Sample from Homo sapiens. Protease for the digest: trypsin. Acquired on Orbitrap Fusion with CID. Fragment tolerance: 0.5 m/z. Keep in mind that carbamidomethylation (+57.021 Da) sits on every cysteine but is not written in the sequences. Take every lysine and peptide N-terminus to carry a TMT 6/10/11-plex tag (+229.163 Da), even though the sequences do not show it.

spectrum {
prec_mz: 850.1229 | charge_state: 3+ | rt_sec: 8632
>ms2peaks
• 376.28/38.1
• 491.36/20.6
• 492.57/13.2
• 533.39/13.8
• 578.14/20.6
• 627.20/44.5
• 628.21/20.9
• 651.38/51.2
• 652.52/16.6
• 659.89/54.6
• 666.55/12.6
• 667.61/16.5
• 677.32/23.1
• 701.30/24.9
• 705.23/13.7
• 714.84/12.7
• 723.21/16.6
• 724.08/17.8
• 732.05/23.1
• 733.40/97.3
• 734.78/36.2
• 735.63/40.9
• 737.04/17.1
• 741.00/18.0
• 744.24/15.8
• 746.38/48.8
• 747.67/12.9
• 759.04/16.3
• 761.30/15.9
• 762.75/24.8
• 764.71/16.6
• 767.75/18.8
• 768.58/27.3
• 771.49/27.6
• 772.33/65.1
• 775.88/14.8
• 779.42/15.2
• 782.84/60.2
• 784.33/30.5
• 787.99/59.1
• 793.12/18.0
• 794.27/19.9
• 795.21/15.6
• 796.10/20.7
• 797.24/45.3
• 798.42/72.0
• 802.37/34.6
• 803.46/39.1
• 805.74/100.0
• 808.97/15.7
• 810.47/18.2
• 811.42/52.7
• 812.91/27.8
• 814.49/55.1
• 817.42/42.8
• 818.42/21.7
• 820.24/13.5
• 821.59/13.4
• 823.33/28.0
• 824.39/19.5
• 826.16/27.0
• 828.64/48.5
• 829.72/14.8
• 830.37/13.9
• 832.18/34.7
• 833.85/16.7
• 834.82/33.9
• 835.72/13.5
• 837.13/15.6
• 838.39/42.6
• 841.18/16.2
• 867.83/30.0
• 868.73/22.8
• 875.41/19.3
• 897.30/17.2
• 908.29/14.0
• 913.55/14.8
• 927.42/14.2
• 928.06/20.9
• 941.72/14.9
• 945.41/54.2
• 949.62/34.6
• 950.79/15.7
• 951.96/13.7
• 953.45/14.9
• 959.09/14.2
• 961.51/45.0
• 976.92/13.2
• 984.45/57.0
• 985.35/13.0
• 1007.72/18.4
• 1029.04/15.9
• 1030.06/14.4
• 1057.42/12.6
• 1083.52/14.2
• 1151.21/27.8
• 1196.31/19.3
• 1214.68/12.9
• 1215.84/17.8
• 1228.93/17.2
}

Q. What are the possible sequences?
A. QSGGTTALPLYFVGLYCDK
Probability: 99%

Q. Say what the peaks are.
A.
* 376.28 = y1+
* 491.36 = y2+
* 651.38 = y3+
* 652.52 = y3+ M+1
* 659.89 = b11++
* 733.40 = b12++
* 761.30 = b6+
* 782.84 = b13++
* 802.37 = y11++
* 811.42 = b14++
* 814.49 = y4+
* 867.83 = b15++
* 927.42 = y5+
* 945.41 = b8+ or y14++
* 949.62 = b16++
* 984.45 = y6+
* 985.35 = y6+ M+1
* 1083.52 = y7+

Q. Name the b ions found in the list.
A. b6, b11, b12, b13, b14, b15 and b16.